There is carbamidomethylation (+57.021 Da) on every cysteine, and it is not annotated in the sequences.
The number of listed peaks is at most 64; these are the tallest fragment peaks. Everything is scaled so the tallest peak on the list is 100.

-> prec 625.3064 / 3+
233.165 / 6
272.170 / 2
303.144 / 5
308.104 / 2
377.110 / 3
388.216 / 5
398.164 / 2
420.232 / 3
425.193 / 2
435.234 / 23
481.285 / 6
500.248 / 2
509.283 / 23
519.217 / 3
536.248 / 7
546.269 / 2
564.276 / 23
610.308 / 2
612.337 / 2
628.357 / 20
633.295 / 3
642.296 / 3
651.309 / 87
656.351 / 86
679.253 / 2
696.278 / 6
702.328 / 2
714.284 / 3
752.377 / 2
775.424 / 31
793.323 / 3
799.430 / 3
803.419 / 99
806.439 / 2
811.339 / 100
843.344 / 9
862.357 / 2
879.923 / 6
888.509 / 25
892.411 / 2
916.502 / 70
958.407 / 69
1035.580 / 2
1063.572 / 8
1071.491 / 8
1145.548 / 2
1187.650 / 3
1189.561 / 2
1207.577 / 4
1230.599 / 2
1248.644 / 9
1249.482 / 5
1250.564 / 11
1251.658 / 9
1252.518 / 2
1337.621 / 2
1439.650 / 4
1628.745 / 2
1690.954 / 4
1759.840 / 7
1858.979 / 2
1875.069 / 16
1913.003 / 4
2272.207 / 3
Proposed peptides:
1. RPPSAFFLFCSEYRP, probability 0.99
PTMs: only the fixed ones; Molecular formula: C88H124N22O22S; Theoretical neutral mass: 1872.8981 Da; Mass error: -0.4 ppm; Cleavages seen: 10 of 14; Source protein: High mobility group protein B1 (HMGB1, P09429); Position in protein: 97-111; Termini: one end was not made by the enzyme; Order taken from the database: R1-A5
Peak assignments:
233.165 / 6 = ?
272.170 / 2 = y2
303.144 / 5 = ?
308.104 / 2 = int FC
377.110 / 3 = int CSE
388.216 / 5 = ?
398.164 / 2 = ?
420.232 / 3 = b4-H2O
425.193 / 2 = ?
435.234 / 23 = y3
481.285 / 6 = a5
500.248 / 2 = int PPSAF
509.283 / 23 = b5
519.217 / 3 = ?
536.248 / 7 = y8++
546.269 / 2 = y4-H2O
564.276 / 23 = y4
610.308 / 2 = ?
612.337 / 2 = ?
628.357 / 20 = a6
633.295 / 3 = y5-H2O
642.296 / 3 = ?
651.309 / 87 = y5
656.351 / 86 = b6
679.253 / 2 = ?
696.278 / 6 = ?
702.328 / 2 = ?
714.284 / 3 = ?
752.377 / 2 = ?
775.424 / 31 = a7
793.323 / 3 = y6-H2O
799.430 / 3 = ?
803.419 / 99 = b7
806.439 / 2 = ?
811.339 / 100 = y6
843.344 / 9 = ?
862.357 / 2 = ?
879.923 / 6 = b14++
888.509 / 25 = a8
892.411 / 2 = ?
916.502 / 70 = b8
958.407 / 69 = y7
1035.580 / 2 = a9
1063.572 / 8 = b9
1071.491 / 8 = y8
1145.548 / 2 = ?
1187.650 / 3 = ?
1189.561 / 2 = ?
1207.577 / 4 = ?
1230.599 / 2 = ?
1248.644 / 9 = ?
1249.482 / 5 = ?
1250.564 / 11 = ?
1251.658 / 9 = ?
1252.518 / 2 = ?
1337.621 / 2 = ?
1439.650 / 4 = ?
1628.745 / 2 = ?
1690.954 / 4 = ?
1759.840 / 7 = ?
1858.979 / 2 = ?
1875.069 / 16 = ?
1913.003 / 4 = ?
2272.207 / 3 = ?

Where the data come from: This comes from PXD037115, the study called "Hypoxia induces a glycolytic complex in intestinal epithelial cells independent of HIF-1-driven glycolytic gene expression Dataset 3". The sample under study is from Homo sapiens. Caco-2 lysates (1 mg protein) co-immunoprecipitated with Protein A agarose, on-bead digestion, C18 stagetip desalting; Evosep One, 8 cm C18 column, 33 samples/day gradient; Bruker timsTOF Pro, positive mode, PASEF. Recorded for this sample: strain: Caco-2; material: cells. The digest was prepared with trypsin. Fragment peaks have been charge-reduced to 1+ wherever their charge could be determined.